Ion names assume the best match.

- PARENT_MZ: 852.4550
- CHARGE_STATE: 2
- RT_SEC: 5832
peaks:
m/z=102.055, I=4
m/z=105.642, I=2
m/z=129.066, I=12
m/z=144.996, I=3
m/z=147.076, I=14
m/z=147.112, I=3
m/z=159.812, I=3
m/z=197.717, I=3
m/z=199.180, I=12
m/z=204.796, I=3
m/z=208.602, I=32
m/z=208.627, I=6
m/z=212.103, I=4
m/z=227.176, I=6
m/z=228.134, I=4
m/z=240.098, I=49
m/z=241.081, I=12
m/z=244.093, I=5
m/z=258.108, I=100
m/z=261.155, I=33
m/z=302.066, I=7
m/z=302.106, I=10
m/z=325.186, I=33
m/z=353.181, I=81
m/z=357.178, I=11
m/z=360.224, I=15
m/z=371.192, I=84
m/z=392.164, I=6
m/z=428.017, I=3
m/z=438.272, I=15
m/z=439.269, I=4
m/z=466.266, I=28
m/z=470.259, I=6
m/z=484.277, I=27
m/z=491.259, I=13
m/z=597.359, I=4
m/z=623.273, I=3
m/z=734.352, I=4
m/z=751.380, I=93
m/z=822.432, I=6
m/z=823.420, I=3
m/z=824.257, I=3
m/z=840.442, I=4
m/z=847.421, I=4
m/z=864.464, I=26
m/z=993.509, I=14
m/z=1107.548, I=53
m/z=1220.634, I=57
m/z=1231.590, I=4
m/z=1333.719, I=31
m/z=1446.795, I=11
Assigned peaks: 258.108 b2; 751.380 y6; 371.192 b3; 353.181 b3-18; 1220.634 y10; 1107.548 y9; 240.098 b2-18; 261.155 y2; 1333.719 y11; 466.266 b4-18; 484.277 b4; 864.464 y7; 360.224 y3; 993.509 y8; 491.259 y4; 199.180 internal-II-28; 241.081 b2-17; 357.178 internal-INE; 1446.795 y12; 392.164 internal-PYM; 470.259 internal-IINE; 822.432 b7-18; 227.176 internal-II; 244.093 internal-NE; 597.359 b5; 102.055 a1; 840.442 b7; 734.352 y6-17; 228.134 internal-IN; 823.420 b7-17; 147.112 y1
Assignment: EQIIINELPYMVNK, probability 99%
Modified residues: none; Molecular formula: C77H126N18O23S; Monoisotopic mass: 1702.8964 Da; Mass error: -0.6 ppm; Share of listed intensity explained: 83%; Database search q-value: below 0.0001; Protein's organism: Liquorilactobacillus hordei; Precursor neutral mass: 1702.895 Da

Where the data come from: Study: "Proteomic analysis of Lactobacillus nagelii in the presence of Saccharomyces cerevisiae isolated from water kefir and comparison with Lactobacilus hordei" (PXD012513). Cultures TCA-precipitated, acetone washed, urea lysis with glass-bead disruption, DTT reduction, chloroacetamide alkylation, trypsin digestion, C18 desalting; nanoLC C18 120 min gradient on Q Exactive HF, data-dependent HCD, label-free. The proteins had been digested by trypsin. The instrument was Q Exactive HF, and the fragmentation method was HCD.